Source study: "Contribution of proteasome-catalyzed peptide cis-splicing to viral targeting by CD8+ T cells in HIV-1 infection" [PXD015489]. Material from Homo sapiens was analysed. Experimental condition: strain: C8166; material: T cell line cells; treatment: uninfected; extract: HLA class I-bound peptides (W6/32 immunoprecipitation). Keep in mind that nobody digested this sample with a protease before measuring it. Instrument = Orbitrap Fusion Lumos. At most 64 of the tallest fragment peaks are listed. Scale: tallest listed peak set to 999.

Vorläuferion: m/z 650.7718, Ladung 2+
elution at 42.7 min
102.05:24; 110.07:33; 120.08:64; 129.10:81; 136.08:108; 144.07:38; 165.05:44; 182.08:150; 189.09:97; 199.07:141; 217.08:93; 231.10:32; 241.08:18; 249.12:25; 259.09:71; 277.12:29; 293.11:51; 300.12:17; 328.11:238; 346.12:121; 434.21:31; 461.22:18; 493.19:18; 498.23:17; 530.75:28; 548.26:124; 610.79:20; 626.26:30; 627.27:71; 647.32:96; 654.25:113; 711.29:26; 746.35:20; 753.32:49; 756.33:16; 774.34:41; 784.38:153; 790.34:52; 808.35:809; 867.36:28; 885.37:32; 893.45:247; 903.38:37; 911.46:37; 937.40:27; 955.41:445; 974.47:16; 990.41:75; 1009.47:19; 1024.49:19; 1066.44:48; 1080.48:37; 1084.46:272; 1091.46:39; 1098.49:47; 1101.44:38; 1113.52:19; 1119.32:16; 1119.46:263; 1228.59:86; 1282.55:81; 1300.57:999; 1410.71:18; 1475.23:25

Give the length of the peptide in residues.
Number of residues: 10.

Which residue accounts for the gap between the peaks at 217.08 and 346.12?
The gap comes to 129.04. The residue that fits is glutamate (E), residue mass 129.04.

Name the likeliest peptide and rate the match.
DTEFPRDEEY
Confidence in the match: 0.99

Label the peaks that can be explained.
808.35 y6
955.41 y7
1084.46 y8
1119.46 b9
328.11 b3-H2O
182.08 y1
199.07 b2-H2O
346.12 b3
136.08 imm(Y)
189.09 a2
217.08 b2
990.41 b8
259.09 int EE
627.27 int PRDEE
120.08 imm(F)
790.34 y6-H2O
293.11 y2-H2O
1066.44 y8-H2O
1091.46 a9
1101.44 b9-H2O
231.10 int TE
277.12 int EF
937.40 y7-H2O
711.29 y5
249.12 int EF-CO
102.05 imm(E)
746.35 b6
493.19 b4
241.08 int EE-H2O
498.23 int PRDE

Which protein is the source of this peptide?
Zinc finger and BTB domain-containing protein 10 (ZBTB10, Q96DT7), residues 825 to 834.

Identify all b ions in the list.
b2, b3, b4, b6, b8 and b9.

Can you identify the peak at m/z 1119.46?
m/z 1119.46 is assigned as b9, that is, the first 9 residues (DTEFPRDEE), charge 1+.